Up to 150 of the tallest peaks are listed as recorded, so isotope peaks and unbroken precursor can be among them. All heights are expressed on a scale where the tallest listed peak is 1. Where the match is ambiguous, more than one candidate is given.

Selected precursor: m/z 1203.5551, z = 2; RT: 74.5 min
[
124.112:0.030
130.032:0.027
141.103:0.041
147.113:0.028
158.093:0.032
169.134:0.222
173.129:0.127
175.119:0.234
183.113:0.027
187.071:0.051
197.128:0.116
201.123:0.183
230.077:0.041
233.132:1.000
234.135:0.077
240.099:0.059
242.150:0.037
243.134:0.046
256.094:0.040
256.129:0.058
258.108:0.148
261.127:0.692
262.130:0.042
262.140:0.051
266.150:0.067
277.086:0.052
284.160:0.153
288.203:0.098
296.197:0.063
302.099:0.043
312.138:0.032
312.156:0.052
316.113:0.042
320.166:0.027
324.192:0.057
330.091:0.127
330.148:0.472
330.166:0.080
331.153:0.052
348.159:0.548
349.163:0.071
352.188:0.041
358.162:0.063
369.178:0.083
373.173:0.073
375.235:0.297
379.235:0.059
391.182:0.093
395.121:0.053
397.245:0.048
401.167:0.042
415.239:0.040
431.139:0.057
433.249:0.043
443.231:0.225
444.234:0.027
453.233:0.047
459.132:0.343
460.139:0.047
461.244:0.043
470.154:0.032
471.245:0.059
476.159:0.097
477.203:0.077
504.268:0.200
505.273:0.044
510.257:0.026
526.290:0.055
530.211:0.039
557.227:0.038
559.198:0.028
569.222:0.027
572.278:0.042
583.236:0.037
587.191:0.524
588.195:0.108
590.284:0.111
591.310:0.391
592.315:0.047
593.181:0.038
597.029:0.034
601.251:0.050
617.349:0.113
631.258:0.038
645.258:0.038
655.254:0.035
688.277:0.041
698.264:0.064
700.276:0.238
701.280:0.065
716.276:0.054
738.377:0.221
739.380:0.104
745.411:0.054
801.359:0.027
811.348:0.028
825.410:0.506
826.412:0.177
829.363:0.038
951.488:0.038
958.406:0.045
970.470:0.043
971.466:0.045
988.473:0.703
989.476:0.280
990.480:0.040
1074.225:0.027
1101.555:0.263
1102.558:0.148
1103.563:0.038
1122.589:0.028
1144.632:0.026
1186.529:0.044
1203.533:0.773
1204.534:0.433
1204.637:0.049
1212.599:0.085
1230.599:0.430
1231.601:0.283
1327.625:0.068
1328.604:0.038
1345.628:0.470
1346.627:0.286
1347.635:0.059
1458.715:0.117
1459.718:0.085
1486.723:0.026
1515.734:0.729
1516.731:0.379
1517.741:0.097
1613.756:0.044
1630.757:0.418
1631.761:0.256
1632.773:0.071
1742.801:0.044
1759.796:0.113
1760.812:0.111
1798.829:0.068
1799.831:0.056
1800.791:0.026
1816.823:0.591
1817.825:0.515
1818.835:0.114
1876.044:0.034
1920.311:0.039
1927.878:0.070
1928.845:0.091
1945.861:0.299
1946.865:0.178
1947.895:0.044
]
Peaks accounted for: 175.119 y1 +R, 288.203 y2 +L, 375.235 y3 +S, 591.310 y5 +SE, 738.377 y6 +F, 825.410 y7 +S, 988.473 y8 +Y, 1101.555 y9 +I, 1230.599 y10 +E, 1345.628 y11 +D, 1458.715 y12 +L, 1515.734 y13 +G, 1630.757 y14 +D, 1759.796 y15 +E, 1816.823 y16 +G, 1945.861 y17 +E, 261.127 b2 +M[+15.9949]I, 348.159 b3 +S, 461.244 b4 +L, 590.284 b5 +E, 158.093 y1-NH3, 970.470 y8-H2O, 1212.599 y10-H2O, 1327.625 y11-H2O, 1328.604 y11-NH3, 1928.845 y17-NH3, 197.128 b2-CH4SO, 284.160 b3-CH4SO, 330.148 b3-H2O, 397.245 b4-CH4SO, 443.231 b4-H2O, 526.290 b5-CH4SO, 572.278 b5-H2O, 233.132 a2, 320.166 a3, 433.249 a4, 173.129 IS-CO internal, 183.113 IS-H2O internal, 187.071 EG internal, 201.123 IS internal, 243.134 LE internal, 302.099 GED internal, 312.156 SLE-H2O internal, 316.113 EGE internal, 330.166 SLE internal, 358.162 LDE internal, 401.167 DGLD internal, 431.139 EGED internal, 471.245 LDEI internal, 234.135 a2 13C, 262.130 b2 13C, 331.153 b3-H2O 13C, 349.163 b3 13C, 444.234 b4-H2O 13C, 592.315 y5 13C, 739.380 y6 13C, 826.412 y7 13C, 971.466 y8-H2O 13C, 989.476 y8 13C, 990.480 y8 13C2, 1102.558 y9 13C, 1103.563 y9 13C2, 1231.601 y10 13C, 1346.627 y11 13C, 1347.635 y11 13C2, 1459.718 y12 13C, 1516.731 y13 13C, 1517.741 y13 13C2, 1631.761 y14 13C, 1632.773 y14 13C2, 1760.812 y15 13C, 1817.825 y16 13C, 1818.835 y16 13C2, 1946.865 y17 13C
Matches:
#1 M[+15.9949]ISLEGEDGLDEIYSFSESLR (almost certain, 99%)
Monoisotopic mass: 2405.0944 Da
Mass error: +0.5 ppm
Bond coverage: 18 of 20
Source protein: X-ray repair cross-complementing protein 5 (XRCC5, P13010)
Residues: 212-232
Protein's organism: Homo sapiens
Order taken from the database: M1-I2, S17-E18

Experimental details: In terms of species, the sample is from Homo sapiens. Sample details: clinical group: histologically normal; time: adult; material: CD4+ T cells; extract: basic reversed-phase peptide fractionation; method: basic reversed-phase fractionation, LTQ Orbitrap Elite; fraction: 11. The peptide ions were fragmented by HCD.